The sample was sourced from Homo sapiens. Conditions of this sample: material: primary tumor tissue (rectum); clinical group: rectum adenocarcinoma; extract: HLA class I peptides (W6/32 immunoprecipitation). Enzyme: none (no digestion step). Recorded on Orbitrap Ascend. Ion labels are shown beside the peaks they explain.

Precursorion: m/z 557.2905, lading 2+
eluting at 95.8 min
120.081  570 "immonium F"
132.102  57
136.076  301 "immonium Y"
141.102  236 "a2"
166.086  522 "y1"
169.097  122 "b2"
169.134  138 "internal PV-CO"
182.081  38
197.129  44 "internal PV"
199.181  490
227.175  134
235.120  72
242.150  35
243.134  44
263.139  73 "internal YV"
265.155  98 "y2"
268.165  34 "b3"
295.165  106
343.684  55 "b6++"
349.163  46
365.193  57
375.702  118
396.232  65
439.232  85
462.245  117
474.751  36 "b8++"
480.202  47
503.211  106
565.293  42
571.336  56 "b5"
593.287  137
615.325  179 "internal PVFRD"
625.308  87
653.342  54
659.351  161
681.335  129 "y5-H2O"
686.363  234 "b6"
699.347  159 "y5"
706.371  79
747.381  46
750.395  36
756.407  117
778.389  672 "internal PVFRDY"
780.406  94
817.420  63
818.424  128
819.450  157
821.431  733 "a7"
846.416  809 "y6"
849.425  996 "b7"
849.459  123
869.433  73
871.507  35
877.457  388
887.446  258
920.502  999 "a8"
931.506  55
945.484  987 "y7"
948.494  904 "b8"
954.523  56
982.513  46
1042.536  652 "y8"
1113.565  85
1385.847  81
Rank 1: APVFRDYVF 99%
Modified residues: none
Chemical formula: C55H76N12O13
Precursor error: +0.9 ppm
Explained intensity: 71%
Cleavages seen: 8 of 8
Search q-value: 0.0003
Source protein: Adenosine deaminase 2 (ADA2, Q9NZK5)
Taxon: Homo sapiens
Precursor neutral mass: 1112.566 Da
Residues whose order the peaks leave open: none
Probable second peptide in the scan: IIMPHNIYL/2 at m/z 557.31, with 132.102 y1 | 227.175 b2 | 295.165 y2 | 659.351 y5 | 706.371 b6 | 756.407 y6 | 819.450 b7 | 887.446 y7 | 982.513 b8